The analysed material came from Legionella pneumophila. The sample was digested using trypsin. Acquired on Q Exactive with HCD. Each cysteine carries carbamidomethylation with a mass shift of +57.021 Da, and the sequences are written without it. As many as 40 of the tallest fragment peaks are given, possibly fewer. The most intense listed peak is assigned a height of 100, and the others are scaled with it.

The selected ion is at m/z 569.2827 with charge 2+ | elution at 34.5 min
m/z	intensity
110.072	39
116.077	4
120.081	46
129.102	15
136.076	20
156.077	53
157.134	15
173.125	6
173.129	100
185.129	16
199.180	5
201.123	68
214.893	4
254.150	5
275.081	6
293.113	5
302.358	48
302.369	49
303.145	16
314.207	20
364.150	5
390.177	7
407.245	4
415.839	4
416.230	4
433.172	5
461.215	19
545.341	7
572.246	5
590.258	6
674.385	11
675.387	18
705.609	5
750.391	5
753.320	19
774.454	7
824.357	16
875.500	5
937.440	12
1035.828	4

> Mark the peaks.
156.077 (y1 +H), 303.145 (y2 +F), 390.177 (y3 +S), 461.215 (y4 +A), 590.258 (y5 +E), 753.320 (y6 +Y), 824.357 (y7 +A), 937.440 (y8 +L), 201.123 (b2 +SL), 314.207 (b3 +L), 572.246 (y5-H2O), 173.129 (a2), 157.134 (LA-CO internal), 185.129 (LA internal), 293.113 (YE internal), 364.150 (AYE internal), 110.072 (imm. H), 120.081 (imm. F), 136.076 (imm. Y)

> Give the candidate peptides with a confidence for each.
* SLLAYEASFH, confident, 99%

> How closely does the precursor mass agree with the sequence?
The calculated value is m/z 569.2824, and the resulting error is +0.5 ppm.